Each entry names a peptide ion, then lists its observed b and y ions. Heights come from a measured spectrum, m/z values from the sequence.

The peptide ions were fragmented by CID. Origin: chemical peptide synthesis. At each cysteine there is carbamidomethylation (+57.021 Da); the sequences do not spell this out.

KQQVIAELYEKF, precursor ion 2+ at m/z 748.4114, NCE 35
257.16 : 50 [b2]; 294.18 : 120 [y2]; 385.22 : 50 [b3]; 399.23 : 60 [b7²⁺]; 414.71 : 20 [y6²⁺]; 423.22 : 90 [y3]; 450.23 : 40 [y7²⁺]; 455.77 : 50 [b8²⁺];
484.29 : 150 [b4]; 537.30 : 30 [b9²⁺]; 556.31 : 10 [y9²⁺]; 586.29 : 230 [y4]; 597.37 : 240 [b5]; 601.82 : 140 [b10²⁺]; 620.33 : 70 [y10²⁺]; 665.87 : 160 [b11²⁺];
668.41 : 250 [b6]; 684.36 : 220 [y11²⁺]; 699.37 : 420 [y5]; 797.45 : 260 [b7]; 828.41 : 250 [y6]; 899.45 : 380 [y7]; 910.54 : 420 [b8]; 1012.53 : 390 [y8];
1073.60 : 519 [b9]; 1111.60 : 170 [y9]; 1202.64 : 999 [b10]; 1239.66 : 260 [y10]; 1330.74 : 30 [b11]; 1367.72 : 240 [y11]

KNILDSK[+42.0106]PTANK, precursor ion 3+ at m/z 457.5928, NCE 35
265.65 : 310 [y5²⁺]; 332.19 : 10 [y3]; 350.70 : 30 [y6²⁺]; 356.23 : 20 [b3]; 394.22 : 70 [y7²⁺]; 421.24 : 839 [b7²⁺]; 433.24 : 20 [y4]; 451.73 : 10 [y8²⁺];
469.31 : 30 [b4]; 520.29 : 10 [b9²⁺]; 530.29 : 999 [y5]; 584.34 : 80 [b5]; 612.83 : 20 [b11²⁺]; 671.37 : 40 [b6]; 841.48 : 110 [b7]

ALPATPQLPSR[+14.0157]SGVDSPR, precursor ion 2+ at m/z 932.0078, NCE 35
359.20 : 500 [y3]; 454.27 : 20 [b5]; 474.23 : 10 [y4]; 573.30 : 10 [y5]; 630.32 : 30 [y6]; 705.38 : 70 [y13²⁺]; 717.35 : 60 [y7]; 755.90 : 30 [y14²⁺];
792.46 : 20 [b8]; 839.95 : 120 [y16²⁺]; 844.95 : 10 [b17²⁺]; 887.47 : 10 [y8]; 896.49 : 20 [y17²⁺]; 1071.55 : 20 [y10]; 1146.66 : 30 [b11]; 1233.69 : 10 [b12];
1389.78 : 20 [b14]; 1409.75 : 30 [y13]; 1504.81 : 999 [b15]; 1591.84 : 30 [b16]

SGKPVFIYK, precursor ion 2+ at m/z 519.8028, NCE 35
185.61 : 20 [b4²⁺]; 273.16 : 40 [b3]; 310.18 : 60 [y2]; 423.26 : 20 [y3]; 447.78 : 100 [y7²⁺]; 469.28 : 10 [b5]; 476.29 : 20 [y8²⁺]; 570.33 : 20 [y4];
616.35 : 20 [b6]; 669.40 : 10 [y5]; 729.43 : 100 [b7]; 766.45 : 999 [y6]; 892.49 : 80 [b8]

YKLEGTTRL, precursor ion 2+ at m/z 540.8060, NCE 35
274.16 : 10 [y5²⁺]; 288.20 : 10 [y2]; 292.17 : 250 [b2]; 389.25 : 30 [y3]; 405.25 : 140 [b3]; 459.27 : 200 [y8²⁺]; 475.26 : 90 [b8²⁺]; 490.30 : 50 [y4];
534.29 : 20 [b4]; 547.32 : 240 [y5]; 591.31 : 10 [b5]; 676.36 : 440 [y6]; 692.36 : 10 [b6]; 789.45 : 999 [y7]

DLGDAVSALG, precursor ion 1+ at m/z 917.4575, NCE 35
472.20 : 10 [b5]; 571.27 : 90 [b6]; 658.30 : 40 [b7]; 729.34 : 310 [b8]; 842.43 : 999 [b9]

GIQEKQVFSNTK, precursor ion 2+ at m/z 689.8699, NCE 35
248.16 : 40 [y2]; 299.17 : 110 [b3]; 342.69 : 30 [b6²⁺]; 348.19 : 30 [y6²⁺]; 362.20 : 80 [y3]; 392.22 : 40 [b7²⁺]; 412.22 : 40 [y7²⁺]; 428.21 : 140 [b4];
449.24 : 280 [y4]; 465.76 : 30 [b8²⁺]; 476.27 : 70 [y8²⁺]; 509.27 : 50 [b9²⁺]; 540.79 : 30 [y9²⁺]; 556.31 : 40 [b5]; 566.29 : 30 [b10²⁺]; 596.30 : 999 [y5];
604.82 : 360 [y10²⁺]; 616.82 : 150 [b11²⁺]; 661.36 : 360 [y11²⁺]; 684.37 : 50 [b6]; 695.37 : 70 [y6]; 783.44 : 220 [b7]; 823.43 : 380 [y7]; 930.50 : 160 [b8];
951.53 : 260 [y8]; 1017.54 : 50 [b9]; 1080.57 : 240 [y9]; 1131.58 : 60 [b10]; 1208.63 : 30 [y10]; 1232.63 : 80 [b11]